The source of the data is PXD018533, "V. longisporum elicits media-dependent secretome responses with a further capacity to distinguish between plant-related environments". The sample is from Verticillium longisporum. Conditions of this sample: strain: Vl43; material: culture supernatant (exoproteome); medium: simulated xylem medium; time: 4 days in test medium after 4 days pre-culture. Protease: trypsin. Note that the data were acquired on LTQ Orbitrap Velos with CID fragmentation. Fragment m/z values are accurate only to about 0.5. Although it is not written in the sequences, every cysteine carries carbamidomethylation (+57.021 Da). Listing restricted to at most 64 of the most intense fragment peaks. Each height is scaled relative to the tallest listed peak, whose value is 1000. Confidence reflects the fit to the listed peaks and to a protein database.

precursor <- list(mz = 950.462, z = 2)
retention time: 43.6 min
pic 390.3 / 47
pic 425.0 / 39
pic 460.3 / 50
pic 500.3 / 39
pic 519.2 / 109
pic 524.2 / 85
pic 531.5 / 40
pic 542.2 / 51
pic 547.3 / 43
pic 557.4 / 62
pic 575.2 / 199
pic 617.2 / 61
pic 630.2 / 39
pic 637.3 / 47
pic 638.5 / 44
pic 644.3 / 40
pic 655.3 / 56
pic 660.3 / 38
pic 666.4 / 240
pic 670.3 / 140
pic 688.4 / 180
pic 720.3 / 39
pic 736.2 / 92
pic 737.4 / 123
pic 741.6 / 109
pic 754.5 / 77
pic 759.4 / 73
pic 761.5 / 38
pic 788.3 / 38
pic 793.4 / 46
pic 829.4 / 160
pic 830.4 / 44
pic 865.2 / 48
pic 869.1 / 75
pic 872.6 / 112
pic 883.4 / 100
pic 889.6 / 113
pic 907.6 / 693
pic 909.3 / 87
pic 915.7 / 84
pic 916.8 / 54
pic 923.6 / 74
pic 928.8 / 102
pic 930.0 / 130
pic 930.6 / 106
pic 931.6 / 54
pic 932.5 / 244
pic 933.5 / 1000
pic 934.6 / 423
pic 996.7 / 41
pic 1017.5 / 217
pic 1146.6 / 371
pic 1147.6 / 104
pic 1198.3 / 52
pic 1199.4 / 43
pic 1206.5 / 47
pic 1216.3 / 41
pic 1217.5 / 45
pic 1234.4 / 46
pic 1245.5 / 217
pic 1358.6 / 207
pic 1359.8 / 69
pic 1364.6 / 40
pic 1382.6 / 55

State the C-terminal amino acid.
Arginine (R)

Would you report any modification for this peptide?
Modifications to report: none.

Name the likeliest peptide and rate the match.
ENAQVLVESTYFENTR
Reliability: 0.99

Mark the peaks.
- 390.3: y3
- 425.0: b4-H2O
- 519.2: y4
- 524.2: b5-H2O
- 542.2: b5
- 637.3: b6-H2O
- 655.3: b6
- 666.4: y5
- 736.2: b7-H2O
- 737.4: b7-NH3
- 754.5: b7
- 793.4: y13++
- 829.4: y6
- 830.4: y6 isotope
- 883.4: b8
- 930.6: y7
- 931.6: y7 isotope
- 1017.5: y8
- 1146.6: y9
- 1147.6: y9 isotope
- 1217.5: b11-NH3
- 1234.4: b11
- 1245.5: y10
- 1358.6: y11
- 1359.8: y11 isotope
- 1364.6: b12-NH3

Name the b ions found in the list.
b5, b6, b7, b8 and b11.